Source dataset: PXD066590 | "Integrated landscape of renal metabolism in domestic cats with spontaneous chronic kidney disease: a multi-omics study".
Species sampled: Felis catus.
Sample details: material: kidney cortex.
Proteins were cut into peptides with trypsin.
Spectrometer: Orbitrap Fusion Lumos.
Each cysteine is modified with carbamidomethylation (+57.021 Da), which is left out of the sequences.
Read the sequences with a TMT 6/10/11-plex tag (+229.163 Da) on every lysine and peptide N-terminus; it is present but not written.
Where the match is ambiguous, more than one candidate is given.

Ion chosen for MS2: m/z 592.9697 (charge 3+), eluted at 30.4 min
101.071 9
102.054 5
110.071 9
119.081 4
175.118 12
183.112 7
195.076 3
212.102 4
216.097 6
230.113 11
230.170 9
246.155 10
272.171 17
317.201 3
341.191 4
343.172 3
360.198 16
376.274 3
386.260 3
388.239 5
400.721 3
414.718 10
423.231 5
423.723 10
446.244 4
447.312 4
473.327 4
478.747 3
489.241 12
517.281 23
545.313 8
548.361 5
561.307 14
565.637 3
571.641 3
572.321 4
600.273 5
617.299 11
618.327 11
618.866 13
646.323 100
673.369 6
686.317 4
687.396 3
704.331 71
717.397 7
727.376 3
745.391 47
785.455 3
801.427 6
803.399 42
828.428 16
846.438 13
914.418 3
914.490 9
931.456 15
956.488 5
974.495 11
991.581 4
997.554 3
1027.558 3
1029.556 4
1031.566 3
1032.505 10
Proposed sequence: SAEEVTQVSQEGQR
Confidence in the match: almost certain, 99%
Also possible: n/a
Chemical formula: C69[13C]4H122N21[15N]O29
Monoisotopic mass: 1775.8853 Da
Matched intensity: 71%
Order not fixed by the main ion series: G12-Q13
Peaks accounted for: 101.07 = immonium Q, 102.05 = immonium E, 175.12 = y(1), 212.10 = internal TQ-H2O, 216.10 = internal SQ, 230.11 = internal TQ, 230.17 = tag ion, 317.20 = b(1), 343.17 = y(3)-NH3, 360.20 = y(3), 388.24 = b(2), 489.24 = y(4), 517.28 = b(3), 600.27 = y(5)-NH3, 617.30 = y(5), 618.33 = a(4), 646.32 = b(4), 686.32 = y(6)-H2O, 704.33 = y(6), 717.40 = a(5), 727.38 = b(5)-H2O, 745.39 = b(5), 803.40 = y(7), 828.43 = b(6)-H2O, 846.44 = b(6), 931.46 = y(8), 956.49 = b(7)-H2O, 974.50 = b(7), 1032.51 = y(9)